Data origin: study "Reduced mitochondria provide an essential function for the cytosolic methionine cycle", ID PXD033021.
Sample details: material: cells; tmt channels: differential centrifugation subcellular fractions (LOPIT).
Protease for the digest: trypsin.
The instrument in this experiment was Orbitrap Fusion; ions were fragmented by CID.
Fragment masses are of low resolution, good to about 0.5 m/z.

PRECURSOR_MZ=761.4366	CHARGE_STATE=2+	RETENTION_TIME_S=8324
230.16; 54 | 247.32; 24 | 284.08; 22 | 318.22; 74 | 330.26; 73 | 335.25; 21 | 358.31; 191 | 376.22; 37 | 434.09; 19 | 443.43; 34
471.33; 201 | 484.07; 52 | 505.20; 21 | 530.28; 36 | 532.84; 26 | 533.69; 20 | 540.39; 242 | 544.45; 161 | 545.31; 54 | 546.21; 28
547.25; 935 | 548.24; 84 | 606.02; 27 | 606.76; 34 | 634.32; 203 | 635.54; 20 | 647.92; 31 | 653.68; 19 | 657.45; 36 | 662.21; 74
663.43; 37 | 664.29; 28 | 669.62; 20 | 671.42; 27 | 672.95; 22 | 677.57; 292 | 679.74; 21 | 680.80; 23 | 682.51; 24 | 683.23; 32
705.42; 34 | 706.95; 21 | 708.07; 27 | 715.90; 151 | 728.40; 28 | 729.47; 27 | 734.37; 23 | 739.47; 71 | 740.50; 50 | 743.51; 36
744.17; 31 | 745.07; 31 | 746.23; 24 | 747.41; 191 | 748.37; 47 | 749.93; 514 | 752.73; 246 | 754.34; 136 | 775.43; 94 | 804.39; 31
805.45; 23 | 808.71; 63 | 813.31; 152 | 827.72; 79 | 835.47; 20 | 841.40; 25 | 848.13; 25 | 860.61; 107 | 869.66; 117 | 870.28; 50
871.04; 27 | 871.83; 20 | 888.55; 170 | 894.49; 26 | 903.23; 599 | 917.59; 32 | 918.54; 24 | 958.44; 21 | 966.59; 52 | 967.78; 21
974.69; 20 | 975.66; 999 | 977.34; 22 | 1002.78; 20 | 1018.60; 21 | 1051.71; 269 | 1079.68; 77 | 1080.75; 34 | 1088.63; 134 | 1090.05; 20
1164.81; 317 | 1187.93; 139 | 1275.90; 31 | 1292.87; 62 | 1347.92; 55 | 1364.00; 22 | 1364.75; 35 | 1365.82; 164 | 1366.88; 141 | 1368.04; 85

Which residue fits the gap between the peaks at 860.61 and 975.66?
The match is aspartate (D): gap 115.05, residue mass 115.03.

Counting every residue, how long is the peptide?
Length: 10 residues.

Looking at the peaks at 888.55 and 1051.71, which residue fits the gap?
Difference 163.16, in line with tyrosine (Y) (residue mass 163.06).

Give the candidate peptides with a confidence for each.
#1 [+229.1629]-QLYLLDLVC[+57.0215]R | 0.99

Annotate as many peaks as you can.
[(318.22, "y2-NH3"), (330.26, "a1"), (335.25, "y2"), (358.31, "b1"), (443.43, "a2"), (471.33, "b2"), (530.28, "y4-NH3"), (547.25, "y4"), (548.24, "y4 iso1"), (634.32, "b3"), (747.41, "b4"), (748.37, "b4 iso1"), (752.73, "p-H2O^2"), (775.43, "y6"), (860.61, "b5"), (888.55, "y7"), (975.66, "b6"), (1051.71, "y8"), (1088.63, "b7"), (1164.81, "y9"), (1187.93, "b8"), (1347.92, "b9")]